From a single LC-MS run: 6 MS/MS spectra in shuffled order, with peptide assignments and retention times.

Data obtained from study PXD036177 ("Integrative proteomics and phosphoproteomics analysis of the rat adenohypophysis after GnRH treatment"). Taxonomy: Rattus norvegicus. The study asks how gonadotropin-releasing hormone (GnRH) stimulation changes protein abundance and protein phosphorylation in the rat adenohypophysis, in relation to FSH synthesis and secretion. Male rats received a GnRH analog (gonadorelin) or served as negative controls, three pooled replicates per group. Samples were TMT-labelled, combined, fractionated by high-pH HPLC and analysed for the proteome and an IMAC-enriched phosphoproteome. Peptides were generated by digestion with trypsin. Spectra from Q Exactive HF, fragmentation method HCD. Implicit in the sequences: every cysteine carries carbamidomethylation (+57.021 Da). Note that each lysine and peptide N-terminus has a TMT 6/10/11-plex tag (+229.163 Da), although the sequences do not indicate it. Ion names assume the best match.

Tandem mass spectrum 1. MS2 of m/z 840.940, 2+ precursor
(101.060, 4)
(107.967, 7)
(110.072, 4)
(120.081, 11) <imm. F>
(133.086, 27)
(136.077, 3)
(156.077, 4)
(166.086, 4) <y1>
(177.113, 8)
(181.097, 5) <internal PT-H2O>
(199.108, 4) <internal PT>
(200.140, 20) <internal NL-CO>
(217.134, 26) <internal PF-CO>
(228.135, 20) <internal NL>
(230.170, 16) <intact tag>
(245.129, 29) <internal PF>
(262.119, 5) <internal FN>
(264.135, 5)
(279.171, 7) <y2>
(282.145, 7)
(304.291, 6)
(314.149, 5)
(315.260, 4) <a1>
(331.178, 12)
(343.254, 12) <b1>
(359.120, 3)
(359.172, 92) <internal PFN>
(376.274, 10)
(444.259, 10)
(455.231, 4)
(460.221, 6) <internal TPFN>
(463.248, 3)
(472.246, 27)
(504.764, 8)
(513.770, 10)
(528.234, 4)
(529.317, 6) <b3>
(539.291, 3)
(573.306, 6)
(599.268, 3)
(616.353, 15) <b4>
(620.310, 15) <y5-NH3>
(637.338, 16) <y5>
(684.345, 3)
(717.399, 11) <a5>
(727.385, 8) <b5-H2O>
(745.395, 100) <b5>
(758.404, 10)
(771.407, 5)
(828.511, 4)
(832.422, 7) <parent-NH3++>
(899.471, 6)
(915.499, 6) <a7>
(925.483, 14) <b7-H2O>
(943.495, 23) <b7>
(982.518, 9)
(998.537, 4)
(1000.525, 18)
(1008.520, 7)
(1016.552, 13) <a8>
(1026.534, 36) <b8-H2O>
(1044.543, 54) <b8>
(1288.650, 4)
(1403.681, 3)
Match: IEGSEPTTPFNLF [secure, 99%]
Eluted at 54.9 min

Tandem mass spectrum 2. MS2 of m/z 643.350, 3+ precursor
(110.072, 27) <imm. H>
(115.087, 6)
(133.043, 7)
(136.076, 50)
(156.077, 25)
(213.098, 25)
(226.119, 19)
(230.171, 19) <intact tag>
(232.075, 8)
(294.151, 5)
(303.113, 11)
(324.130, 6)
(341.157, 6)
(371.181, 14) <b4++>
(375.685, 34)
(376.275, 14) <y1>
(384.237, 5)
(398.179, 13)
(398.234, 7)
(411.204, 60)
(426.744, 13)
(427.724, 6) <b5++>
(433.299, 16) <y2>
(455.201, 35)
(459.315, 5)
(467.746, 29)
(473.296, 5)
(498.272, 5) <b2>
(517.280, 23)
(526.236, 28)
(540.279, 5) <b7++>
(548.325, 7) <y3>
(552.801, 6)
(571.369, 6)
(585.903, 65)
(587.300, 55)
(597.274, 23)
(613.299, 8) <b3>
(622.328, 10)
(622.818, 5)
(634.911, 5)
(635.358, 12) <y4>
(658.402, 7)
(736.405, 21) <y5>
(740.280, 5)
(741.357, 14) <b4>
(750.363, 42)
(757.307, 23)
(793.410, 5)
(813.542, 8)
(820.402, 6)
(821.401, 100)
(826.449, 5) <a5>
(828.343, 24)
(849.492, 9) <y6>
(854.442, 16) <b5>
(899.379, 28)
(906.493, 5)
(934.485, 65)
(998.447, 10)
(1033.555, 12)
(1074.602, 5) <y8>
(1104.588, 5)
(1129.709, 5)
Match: MHN[Deamidated]QIPQITSDGK [secure, 98%]
Eluted at 33.4 min

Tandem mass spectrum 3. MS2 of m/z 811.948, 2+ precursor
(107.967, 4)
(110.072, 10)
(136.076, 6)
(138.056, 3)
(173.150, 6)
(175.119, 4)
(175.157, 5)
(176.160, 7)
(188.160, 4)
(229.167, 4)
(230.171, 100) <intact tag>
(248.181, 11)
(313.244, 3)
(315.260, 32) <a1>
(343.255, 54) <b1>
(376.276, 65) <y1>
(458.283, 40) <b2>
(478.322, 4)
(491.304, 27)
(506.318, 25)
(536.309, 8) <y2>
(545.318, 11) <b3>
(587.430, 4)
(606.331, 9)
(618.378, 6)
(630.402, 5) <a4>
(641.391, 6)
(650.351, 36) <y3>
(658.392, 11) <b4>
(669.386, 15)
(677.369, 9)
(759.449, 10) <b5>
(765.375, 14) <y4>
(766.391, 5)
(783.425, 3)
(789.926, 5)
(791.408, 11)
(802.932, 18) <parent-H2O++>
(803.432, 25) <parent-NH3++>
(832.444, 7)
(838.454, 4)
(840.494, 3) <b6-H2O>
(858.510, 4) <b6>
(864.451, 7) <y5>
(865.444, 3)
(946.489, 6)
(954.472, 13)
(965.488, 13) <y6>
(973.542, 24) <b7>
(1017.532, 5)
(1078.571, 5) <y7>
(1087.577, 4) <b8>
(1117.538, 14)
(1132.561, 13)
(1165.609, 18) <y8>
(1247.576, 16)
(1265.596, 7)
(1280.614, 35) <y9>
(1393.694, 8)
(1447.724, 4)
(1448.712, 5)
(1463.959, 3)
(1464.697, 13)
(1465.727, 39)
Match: IN[Deamidated]SITVDNCK [secure, 99%]
Eluted at 35.5 min

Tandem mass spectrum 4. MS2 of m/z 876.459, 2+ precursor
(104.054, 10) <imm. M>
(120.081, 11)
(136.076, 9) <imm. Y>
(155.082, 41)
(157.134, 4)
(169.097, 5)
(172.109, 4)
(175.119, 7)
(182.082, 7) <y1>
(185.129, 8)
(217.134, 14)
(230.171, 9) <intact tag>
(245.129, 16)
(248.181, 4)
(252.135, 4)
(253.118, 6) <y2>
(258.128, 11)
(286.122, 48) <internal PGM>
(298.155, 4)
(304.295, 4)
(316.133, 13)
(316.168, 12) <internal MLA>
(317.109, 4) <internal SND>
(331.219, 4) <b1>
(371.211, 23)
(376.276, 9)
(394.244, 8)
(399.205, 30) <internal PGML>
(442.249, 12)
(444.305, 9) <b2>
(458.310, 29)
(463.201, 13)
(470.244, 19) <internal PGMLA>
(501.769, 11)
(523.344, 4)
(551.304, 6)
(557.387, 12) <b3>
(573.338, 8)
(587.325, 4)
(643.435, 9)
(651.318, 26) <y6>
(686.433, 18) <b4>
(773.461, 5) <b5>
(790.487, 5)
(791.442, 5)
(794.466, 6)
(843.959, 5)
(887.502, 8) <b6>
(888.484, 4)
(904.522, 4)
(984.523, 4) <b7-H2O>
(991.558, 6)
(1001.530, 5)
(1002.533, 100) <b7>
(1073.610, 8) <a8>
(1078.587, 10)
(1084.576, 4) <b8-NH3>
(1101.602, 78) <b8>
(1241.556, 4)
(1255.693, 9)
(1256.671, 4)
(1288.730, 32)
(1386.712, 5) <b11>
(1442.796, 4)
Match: TILESNDVPGMLAY [secure, 99%]
Eluted at 50.8 min

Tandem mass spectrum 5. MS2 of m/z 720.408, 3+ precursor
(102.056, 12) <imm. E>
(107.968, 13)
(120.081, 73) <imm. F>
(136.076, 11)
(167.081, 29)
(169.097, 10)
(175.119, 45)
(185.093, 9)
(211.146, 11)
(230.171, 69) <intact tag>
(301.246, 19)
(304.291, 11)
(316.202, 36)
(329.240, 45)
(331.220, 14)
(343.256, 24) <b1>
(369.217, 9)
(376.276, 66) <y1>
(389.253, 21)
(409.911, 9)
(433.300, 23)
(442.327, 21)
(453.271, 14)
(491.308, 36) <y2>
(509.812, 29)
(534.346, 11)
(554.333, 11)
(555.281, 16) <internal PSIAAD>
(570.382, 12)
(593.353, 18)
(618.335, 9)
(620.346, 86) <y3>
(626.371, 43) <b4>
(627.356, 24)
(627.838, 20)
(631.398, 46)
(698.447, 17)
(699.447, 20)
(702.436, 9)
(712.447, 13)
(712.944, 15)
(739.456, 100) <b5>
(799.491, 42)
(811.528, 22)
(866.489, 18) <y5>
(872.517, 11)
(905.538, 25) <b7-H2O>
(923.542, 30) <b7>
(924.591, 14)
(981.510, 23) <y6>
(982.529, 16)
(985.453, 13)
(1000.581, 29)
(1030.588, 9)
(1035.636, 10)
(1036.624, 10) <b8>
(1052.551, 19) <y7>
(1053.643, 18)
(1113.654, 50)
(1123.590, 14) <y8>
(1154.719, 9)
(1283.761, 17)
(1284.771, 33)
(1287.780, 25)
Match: IPADLPSIAADFVEDK [secure, 99%]
Eluted at 54.9 min

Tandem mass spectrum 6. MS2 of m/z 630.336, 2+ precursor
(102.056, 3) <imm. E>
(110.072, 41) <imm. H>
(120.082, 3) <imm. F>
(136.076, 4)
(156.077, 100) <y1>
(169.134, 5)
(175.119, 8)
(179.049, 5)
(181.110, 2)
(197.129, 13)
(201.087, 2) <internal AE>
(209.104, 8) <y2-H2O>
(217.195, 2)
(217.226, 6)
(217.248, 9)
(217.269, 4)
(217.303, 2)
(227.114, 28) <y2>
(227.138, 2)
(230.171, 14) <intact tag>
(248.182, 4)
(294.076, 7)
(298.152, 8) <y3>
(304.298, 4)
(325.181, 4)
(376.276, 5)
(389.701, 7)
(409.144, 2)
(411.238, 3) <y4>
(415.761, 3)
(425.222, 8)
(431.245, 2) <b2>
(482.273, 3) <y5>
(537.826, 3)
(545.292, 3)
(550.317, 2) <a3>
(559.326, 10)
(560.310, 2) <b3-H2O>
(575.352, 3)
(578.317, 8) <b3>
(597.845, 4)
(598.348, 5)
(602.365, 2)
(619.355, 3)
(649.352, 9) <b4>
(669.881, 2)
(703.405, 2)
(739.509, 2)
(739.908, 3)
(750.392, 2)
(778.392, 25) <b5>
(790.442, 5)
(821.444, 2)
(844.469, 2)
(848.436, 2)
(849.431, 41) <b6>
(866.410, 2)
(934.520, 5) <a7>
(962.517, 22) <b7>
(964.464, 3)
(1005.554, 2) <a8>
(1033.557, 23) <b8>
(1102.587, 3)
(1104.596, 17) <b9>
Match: SNFAEALAAH [secure, 99%]
Eluted at 35.8 min